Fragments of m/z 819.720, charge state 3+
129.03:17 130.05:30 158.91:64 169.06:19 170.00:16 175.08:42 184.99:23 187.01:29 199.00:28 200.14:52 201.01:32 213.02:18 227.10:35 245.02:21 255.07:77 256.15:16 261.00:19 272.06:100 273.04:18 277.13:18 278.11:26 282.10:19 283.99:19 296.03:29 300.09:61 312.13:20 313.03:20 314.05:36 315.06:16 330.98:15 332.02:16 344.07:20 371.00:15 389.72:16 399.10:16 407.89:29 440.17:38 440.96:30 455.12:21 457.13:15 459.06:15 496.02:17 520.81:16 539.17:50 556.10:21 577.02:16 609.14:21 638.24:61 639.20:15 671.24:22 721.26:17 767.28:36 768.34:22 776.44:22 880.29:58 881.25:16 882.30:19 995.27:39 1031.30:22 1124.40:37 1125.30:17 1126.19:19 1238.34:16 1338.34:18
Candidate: WLAEM(ox)EMPDTLEDLEVVQHR - 0.75 / WLAEMEM(ox)PDTLEDLEVVQHR - 0.25
Protein's organism: Homo sapiens
Neutral mass: 2456.138 Da
Peak identities for the leading candidate:
129.03 17 unknown
130.05 30 unknown
158.91 64 immonium W
169.06 19 unknown
170.00 16 unknown
175.08 42 y1
184.99 23 unknown
187.01 29 unknown
199.00 28 unknown
200.14 52 unknown
201.01 32 unknown
213.02 18 unknown
227.10 35 unknown
245.02 21 unknown
255.07 77 unknown
256.15 16 unknown
261.00 19 unknown
272.06 100 a2
273.04 18 unknown
277.13 18 unknown
278.11 26 unknown
282.10 19 b2-H2O
283.99 19 unknown
296.03 29 unknown
300.09 61 b2
312.13 20 y2
313.03 20 unknown
314.05 36 unknown
315.06 16 unknown
330.98 15 unknown
332.02 16 unknown
344.07 20 unknown
371.00 15 b3
389.72 16 unknown
399.10 16 unknown
407.89 29 unknown
440.17 38 y3
440.96 30 unknown
455.12 21 unknown
457.13 15 unknown
459.06 15 unknown
496.02 17 unknown
520.81 16 unknown
539.17 50 y4
556.10 21 unknown
577.02 16 unknown
609.14 21 unknown
638.24 61 y5
639.20 15 y5+i
671.24 22 unknown
721.26 17 unknown
767.28 36 y6
768.34 22 y6+i
776.44 22 unknown
880.29 58 y7
881.25 16 y7+i
882.30 19 unknown
995.27 39 y8
1031.30 22 unknown
1124.40 37 y9
1125.30 17 y9+i
1126.19 19 unknown
1238.34 16 unknown
1338.34 18 unknown

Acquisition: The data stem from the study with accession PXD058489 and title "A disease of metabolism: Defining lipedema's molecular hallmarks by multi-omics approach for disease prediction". Organism of origin: Homo sapiens. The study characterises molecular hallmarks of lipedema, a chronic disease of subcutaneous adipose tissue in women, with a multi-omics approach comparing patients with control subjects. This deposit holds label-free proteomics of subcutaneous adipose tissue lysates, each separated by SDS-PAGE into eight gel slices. Sample details: run type: fraction series; material: subcutaneous adipose tissue; fraction: gel slice 1. The proteins had been digested by trypsin. Acquisition instrument: Orbitrap Fusion Lumos. Fragment masses are of low resolution, good to about 0.5 m/z.